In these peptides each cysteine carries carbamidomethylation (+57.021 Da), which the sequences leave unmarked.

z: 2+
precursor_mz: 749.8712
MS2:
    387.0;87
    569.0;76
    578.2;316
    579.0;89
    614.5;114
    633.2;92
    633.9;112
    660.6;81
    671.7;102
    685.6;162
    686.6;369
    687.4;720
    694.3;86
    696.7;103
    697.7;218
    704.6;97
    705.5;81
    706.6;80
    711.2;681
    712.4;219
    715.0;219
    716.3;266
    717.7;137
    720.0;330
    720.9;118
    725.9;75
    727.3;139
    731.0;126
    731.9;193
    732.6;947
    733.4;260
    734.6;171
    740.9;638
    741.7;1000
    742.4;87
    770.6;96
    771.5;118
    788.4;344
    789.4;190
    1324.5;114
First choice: KSEHNDQSEIRR (high)
Modified residues: none
Chemical formula: C59H99N23O23
Error: -0.4 ppm
Explained intensity: 38%
Bond coverage: 3 of 11
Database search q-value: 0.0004
Source protein: Interferon-induced protein with tetratricopeptide repeats 3 (Ifit3, Q64345)
Precursor neutral mass: 1497.728 Da
Order taken from the database: S2-D6, Q7-R11
Peaks accounted for: 788.4 [y6], 685.6 [y11²⁺], 711.2 [b6], 1324.5 [b11], 569.0 [y9-H2O²⁺], 694.3 [b6-NH3], 578.2 [b5-H2O or y9²⁺], 740.9 [precursor-H2O²⁺], 741.7 [precursor-NH3²⁺], 789.4 [y6 13C]

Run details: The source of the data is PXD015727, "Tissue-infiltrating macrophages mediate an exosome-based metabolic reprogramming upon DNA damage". Sample source (organism): Mus musculus. Conditions of this sample: run type: fraction series; material: bone marrow-derived macrophage conditioned medium; medium: serum-free medium; time: 24 hours culture; extract: SDS-PAGE gel slices, in-gel trypsin digest. The digesting enzyme was trypsin. Instrument for these spectra: LTQ Orbitrap. Fragments were measured at unit resolution, so match them within 0.5 m/z.